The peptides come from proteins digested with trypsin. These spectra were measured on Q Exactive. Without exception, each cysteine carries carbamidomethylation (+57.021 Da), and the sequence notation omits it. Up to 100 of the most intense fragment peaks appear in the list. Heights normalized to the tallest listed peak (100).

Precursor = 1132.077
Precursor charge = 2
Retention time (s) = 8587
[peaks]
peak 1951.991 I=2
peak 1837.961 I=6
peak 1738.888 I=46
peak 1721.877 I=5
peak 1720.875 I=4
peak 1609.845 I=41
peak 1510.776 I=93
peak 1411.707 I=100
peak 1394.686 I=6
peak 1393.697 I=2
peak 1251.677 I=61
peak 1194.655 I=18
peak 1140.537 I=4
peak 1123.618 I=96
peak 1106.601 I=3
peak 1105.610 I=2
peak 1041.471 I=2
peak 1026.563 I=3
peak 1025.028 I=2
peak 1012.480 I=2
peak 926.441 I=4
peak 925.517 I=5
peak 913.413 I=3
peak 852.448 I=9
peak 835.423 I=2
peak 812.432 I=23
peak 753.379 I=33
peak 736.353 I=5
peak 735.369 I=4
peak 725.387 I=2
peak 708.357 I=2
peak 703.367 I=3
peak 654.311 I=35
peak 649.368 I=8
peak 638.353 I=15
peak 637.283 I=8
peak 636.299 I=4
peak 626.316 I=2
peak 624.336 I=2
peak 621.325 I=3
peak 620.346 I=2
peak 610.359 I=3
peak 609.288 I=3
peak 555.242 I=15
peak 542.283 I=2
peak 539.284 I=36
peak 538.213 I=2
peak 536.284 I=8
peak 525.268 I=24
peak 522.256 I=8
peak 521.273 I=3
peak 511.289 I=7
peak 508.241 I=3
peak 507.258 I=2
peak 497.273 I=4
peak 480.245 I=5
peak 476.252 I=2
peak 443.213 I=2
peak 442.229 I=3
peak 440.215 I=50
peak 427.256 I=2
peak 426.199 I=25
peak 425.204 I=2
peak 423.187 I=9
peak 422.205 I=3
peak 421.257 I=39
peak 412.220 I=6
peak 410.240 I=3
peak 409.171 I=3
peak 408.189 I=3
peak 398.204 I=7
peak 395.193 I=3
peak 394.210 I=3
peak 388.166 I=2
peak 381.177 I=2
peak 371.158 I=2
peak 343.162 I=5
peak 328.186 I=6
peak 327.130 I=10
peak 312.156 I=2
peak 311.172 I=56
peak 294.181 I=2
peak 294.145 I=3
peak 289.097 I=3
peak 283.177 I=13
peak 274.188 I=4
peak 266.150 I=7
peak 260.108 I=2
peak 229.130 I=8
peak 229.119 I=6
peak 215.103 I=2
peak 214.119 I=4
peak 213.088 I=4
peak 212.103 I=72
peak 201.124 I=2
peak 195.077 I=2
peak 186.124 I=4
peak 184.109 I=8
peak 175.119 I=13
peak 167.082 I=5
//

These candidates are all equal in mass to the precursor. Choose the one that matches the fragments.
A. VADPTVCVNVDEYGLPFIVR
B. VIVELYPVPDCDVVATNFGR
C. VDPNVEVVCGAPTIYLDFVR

The answer is C. Matches among the b and y ions: 2 for A, 1 for B and 27 for C.

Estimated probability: 99%
Fragment assignments: 175.119 -> y(1); 184.109 -> int(PN-CO); 186.124 -> int(NV-CO); 201.124 -> int(VE-CO); 212.103 -> int(PN); 213.088 -> int(DP); 214.119 -> int(NV); 215.103 -> b(2); 229.119 -> int(VE); 260.108 -> int(VC); 274.188 -> y(2); 289.097 -> int(CGA); 294.145 -> b(3)-H2O; 311.172 -> int(PNV); 312.156 -> b(3); 327.130 -> int(DPN); 328.186 -> int(VEV); 343.162 -> int(NVE); 388.166 -> int(VCGA); 398.204 -> a(4); 408.189 -> b(4)-H2O; 409.171 -> b(4)-NH3; 421.257 -> y(3); 426.199 -> b(4); 427.256 -> int(VEVV); 440.215 -> int(PNVE); 442.229 -> int(NVEV); 497.273 -> a(5); 507.258 -> b(5)-H2O; 508.241 -> b(5)-NH3; 525.268 -> b(5); 536.284 -> y(4); 539.284 -> int(PNVEV); 626.316 -> a(6); 636.299 -> b(6)-H2O; 637.283 -> b(6)-NH3; 638.353 -> int(PNVEVV); 649.368 -> y(5); 654.311 -> b(6); 703.367 -> int(PTIYLD); 725.387 -> a(7); 735.369 -> b(7)-H2O; 736.353 -> b(7)-NH3; 753.379 -> b(7); 812.432 -> y(6); 835.423 -> b(8)-NH3; 852.448 -> b(8); 925.517 -> y(7); 1012.480 -> b(9); 1025.028 -> y(18)^2; 1026.563 -> y(8); 1105.610 -> y(9)-H2O; 1106.601 -> y(9)-NH3; 1123.618 -> y(9); 1140.537 -> b(11); 1194.655 -> y(10); 1251.677 -> y(11); 1393.697 -> y(12)-H2O; 1394.686 -> y(12)-NH3; 1411.707 -> y(12); 1510.776 -> y(13); 1609.845 -> y(14); 1720.875 -> y(15)-H2O; 1721.877 -> y(15)-H2O 13C; 1738.888 -> y(15); 1837.961 -> y(16); 1951.991 -> y(17)